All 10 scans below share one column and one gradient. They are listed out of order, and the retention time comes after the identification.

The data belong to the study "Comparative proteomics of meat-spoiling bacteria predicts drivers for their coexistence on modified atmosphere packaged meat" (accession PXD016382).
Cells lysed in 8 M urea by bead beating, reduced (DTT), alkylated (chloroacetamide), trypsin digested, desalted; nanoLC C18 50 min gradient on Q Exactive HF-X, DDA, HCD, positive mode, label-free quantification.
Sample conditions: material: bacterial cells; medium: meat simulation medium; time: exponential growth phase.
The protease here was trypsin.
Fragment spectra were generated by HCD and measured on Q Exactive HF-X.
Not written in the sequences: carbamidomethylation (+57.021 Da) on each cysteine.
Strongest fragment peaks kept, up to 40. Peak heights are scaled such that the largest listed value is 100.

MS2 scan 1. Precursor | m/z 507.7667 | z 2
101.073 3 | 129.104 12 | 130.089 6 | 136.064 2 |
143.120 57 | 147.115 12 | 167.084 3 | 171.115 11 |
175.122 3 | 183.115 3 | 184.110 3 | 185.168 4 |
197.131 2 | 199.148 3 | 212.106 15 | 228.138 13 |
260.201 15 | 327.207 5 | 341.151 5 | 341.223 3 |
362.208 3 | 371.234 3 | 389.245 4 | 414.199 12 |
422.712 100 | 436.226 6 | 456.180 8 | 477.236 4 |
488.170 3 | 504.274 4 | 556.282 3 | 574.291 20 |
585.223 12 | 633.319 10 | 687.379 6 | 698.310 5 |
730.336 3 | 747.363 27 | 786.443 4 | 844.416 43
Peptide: GLPNEDELK
Confidence: 99%
Matched peaks:
129.104: y1-H2O+
130.089: y1-NH3+
143.120: a2+
147.115: y1+
171.115: b2+
184.110: internal PN-CO
212.106: internal PN
260.201: y2+
341.151: internal PNE
371.234: y3-H2O+
389.245: y3+
414.199: y7-NH3++
422.712: y7++
456.180: internal PNED
488.170: internal NEDE
504.274: y4+
585.223: internal PNEDE
633.319: y5+
698.310: internal PNEDEL
730.336: y6-NH3+
747.363: y6+
844.416: y7+
RT (min): 36.9

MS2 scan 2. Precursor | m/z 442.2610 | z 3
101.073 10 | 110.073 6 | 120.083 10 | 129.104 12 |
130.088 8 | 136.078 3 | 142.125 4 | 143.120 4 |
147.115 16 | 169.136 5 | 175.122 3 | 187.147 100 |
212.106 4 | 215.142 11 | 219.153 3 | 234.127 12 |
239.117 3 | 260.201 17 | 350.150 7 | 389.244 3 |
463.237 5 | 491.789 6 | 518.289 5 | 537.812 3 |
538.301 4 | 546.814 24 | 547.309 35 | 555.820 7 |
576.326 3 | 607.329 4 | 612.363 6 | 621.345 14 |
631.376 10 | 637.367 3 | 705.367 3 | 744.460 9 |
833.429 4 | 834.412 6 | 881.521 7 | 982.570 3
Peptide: TIQTHLLEELK
Confidence: 99%
Matched peaks:
101.073: immonium Q
110.073: immonium H
129.104: y1-H2O+
130.088: y1-NH3+
147.115: y1+
187.147: a2+
215.142: b2+
239.117: internal TH
260.201: y2+
389.244: y3+
491.789: y8++
518.289: y4+
546.814: y9-H2O++
547.309: y9-NH3++
555.820: y9++
612.363: y10++
631.376: y5+
744.460: y6+
881.521: y7+
982.570: y8+
RT (min): 47.5

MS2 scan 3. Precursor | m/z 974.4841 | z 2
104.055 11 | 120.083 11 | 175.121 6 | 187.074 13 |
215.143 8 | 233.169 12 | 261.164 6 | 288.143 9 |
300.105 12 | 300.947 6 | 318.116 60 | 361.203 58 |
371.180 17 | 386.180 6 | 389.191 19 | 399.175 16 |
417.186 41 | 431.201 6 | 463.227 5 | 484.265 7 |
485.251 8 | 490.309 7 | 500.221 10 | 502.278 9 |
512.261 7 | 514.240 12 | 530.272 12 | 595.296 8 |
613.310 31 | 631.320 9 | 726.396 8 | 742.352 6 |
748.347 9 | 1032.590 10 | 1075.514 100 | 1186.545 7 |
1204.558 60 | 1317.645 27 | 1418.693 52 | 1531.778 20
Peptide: EGMVITIEPMVNTGDWR
Confidence: 99%
Matched peaks:
104.055: immonium M
175.121: y1+
187.074: b2+
215.143: internal IT
288.143: internal GMV
300.105: b3-H2O+
318.116: b3+
361.203: y2+
389.191: a4+
399.175: b4-H2O+
417.186: b4+
502.278: a5+
512.261: b5-H2O+
530.272: b5+
613.310: b6-H2O+
631.320: b6+
726.396: b7-H2O+
748.347: y6+
1075.514: y9+
1186.545: y10-H2O+
1204.558: y10+
1317.645: y11+
1418.693: y12+
1531.778: y13+
RT (min): 59.3

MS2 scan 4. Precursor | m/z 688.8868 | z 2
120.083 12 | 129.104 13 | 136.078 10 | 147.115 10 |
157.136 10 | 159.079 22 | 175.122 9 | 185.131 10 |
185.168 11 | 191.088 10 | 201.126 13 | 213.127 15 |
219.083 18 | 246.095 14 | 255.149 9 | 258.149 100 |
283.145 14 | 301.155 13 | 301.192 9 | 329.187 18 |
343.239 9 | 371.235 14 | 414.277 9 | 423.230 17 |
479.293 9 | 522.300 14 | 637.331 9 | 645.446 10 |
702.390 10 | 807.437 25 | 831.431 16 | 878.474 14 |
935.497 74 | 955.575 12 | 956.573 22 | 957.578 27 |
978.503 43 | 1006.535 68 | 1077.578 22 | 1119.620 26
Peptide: TGVIAGAGLDVFEK
Confidence: 99%
Matched peaks:
120.083: immonium F
129.104: y1-H2O+
147.115: y1+
157.136: internal IA-CO
159.079: b2+
185.131: internal IA
258.149: b3+
343.239: a4+
371.235: b4+
423.230: y3+
522.300: y4+
637.331: y5+
807.437: y7+
878.474: y8+
935.497: y9+
1006.535: y10+
1119.620: y11+
Likely co-fragmented peptide: GGSVVFEVEEGLR, 2+, precursor 689.37. Ions: y1+ 175.122, b4+ 301.155, y6+ 702.390, y7+ 831.431, y8+ 978.503, y9+ 1077.578
RT (min): 54.3

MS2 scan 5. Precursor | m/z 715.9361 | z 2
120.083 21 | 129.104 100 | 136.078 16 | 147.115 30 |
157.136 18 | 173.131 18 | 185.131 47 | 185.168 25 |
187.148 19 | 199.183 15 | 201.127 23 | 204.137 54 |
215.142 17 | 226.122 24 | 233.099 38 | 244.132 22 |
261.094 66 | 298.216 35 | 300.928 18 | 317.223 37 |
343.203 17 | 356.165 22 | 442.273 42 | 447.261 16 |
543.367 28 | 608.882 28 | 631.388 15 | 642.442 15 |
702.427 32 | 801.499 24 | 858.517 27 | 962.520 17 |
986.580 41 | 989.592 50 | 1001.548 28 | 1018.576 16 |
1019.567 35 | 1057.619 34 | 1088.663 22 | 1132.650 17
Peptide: VDKVGNLQFIIGK
Confidence: 99%
Matched peaks:
120.083: immonium F
129.104: y1-H2O+
147.115: y1+
204.137: y2+
317.223: y3+
343.203: b3+
442.273: b4+
608.882: y11++
801.499: y7-NH3+
989.592: y9+
1001.548: b9+
1088.663: y10+
Likely co-fragmented peptide: EMIAGQVAALATQK, 2+, precursor 715.90. Ions: b2+ 261.094, y4+ 447.261, y6+ 631.388, y7+ 702.427, y10+ 986.580, y11+ 1057.619
RT (min): 50.4

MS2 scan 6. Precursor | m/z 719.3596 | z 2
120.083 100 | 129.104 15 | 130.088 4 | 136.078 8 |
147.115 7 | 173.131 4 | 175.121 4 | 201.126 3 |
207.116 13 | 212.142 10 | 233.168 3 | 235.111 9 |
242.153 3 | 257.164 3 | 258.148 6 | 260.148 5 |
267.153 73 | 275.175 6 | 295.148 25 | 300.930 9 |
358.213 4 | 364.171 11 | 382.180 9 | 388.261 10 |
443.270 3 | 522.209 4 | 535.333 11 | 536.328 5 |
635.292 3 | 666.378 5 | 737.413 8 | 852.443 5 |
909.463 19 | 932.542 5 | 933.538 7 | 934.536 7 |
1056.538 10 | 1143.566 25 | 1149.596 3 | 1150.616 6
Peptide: FFSFGDAMFLQK
Confidence: 99%
Matched peaks:
120.083: immonium F
129.104: y1-H2O+
130.088: y1-NH3+
147.115: y1+
207.116: internal FS-CO
235.111: internal FS
242.153: internal LQ
257.164: y2-H2O+
258.148: y2-NH3+
267.153: a2+
275.175: y2+
295.148: b2+
364.171: b3-H2O+
382.180: b3+
388.261: y3+
535.333: y4+
666.378: y5+
737.413: y6+
852.443: y7+
909.463: y8+
1056.538: y9+
1143.566: y10+
RT (min): 61.6

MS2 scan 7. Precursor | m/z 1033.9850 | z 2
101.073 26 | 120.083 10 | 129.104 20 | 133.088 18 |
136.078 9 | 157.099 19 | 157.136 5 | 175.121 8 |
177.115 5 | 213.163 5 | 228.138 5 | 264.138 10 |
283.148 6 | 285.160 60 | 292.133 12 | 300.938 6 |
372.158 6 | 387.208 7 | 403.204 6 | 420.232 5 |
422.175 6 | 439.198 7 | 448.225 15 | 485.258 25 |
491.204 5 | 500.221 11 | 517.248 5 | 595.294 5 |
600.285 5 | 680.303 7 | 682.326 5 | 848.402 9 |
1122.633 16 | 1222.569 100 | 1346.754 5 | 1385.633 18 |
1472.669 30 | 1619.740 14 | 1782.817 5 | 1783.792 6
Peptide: GVQYFSYPNYTFDYFR
Confidence: 99%
Matched peaks:
101.073: immonium Q
120.083: immonium F
129.104: a2+
136.078: immonium Y
157.099: b2+
175.121: y1+
228.138: internal VQ
264.138: internal QY-CO
285.160: b3+
292.133: internal QY
420.232: a4+
448.225: b4+
485.258: y3+
595.294: b5+
600.285: y4+
682.326: b6+
848.402: y6+
1222.569: y9+
1385.633: y10+
1472.669: y11+
1619.740: y12+
1782.817: y13+
RT (min): 59.6

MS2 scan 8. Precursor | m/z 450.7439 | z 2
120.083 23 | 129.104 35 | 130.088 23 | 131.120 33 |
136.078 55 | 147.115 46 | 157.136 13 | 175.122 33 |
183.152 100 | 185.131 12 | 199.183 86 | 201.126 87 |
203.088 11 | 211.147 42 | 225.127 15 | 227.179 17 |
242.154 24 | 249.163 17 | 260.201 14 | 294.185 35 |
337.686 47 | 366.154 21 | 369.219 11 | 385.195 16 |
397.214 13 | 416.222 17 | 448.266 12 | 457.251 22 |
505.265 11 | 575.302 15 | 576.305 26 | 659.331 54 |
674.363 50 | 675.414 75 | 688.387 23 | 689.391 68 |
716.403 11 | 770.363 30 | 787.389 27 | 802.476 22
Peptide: IQAMYFK
Confidence: 99%
Matched peaks:
120.083: immonium F
129.104: y1-H2O+
130.088: y1-NH3+
136.078: immonium Y
147.115: y1+
225.127: b2-NH3+
242.154: b2+
294.185: y2+
366.154: internal AMY
457.251: y3+
659.331: y5+
770.363: y6-NH3+
787.389: y6+
RT (min): 43.0

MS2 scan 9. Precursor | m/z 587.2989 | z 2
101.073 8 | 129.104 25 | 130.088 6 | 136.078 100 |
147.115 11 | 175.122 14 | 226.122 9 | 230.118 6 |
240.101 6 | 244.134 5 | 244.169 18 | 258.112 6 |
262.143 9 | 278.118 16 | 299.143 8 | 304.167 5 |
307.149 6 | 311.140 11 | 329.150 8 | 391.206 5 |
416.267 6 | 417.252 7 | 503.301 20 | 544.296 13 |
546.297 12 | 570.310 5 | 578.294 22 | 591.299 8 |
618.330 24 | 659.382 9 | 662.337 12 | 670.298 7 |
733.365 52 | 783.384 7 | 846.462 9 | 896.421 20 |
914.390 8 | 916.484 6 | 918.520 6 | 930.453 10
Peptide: DKFIEAYCK
Confidence: 90%
Matched peaks:
129.104: y1-H2O+
130.088: y1-NH3+
136.078: immonium Y
147.115: y1+
226.122: b2-H2O+
244.134: b2+
307.149: y2+
391.206: b3+
578.294: precursor-H2O++
670.298: y5+
783.384: y6+
930.453: y7+
Likely co-fragmented peptide: EAQIAASTMPR, 2+, precursor 587.81. Ions: y1+ 175.122, b3+ 329.150, y5+ 591.299, y6+ 662.337, y8+ 846.462
RT (min): 35.3

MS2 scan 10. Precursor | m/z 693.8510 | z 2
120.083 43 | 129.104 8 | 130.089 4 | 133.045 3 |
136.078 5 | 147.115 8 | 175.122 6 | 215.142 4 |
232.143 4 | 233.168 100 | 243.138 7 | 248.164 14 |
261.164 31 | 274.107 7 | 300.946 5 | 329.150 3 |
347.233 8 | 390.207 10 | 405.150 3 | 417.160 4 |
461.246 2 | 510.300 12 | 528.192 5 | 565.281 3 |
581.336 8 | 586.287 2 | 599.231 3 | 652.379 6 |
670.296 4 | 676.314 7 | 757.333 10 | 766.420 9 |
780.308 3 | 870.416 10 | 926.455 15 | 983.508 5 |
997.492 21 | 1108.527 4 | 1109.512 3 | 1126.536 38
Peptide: FIEACNAAYVTK
Confidence: 99%
Matched peaks:
120.083: immonium F
129.104: y1-H2O+
130.089: y1-NH3+
133.045: immonium C(cam)
136.078: immonium Y
147.115: y1+
215.142: internal IE-CO
233.168: a2+
243.138: internal IE
248.164: y2+
261.164: b2+
347.233: y3+
390.207: b3+
417.160: internal ACNA
461.246: b4+
510.300: y4+
581.336: y5+
652.379: y6+
766.420: y7+
926.455: y8+
997.492: y9+
1108.527: y10-H2O+
1109.512: y10-NH3+
1126.536: y10+
RT (min): 40.3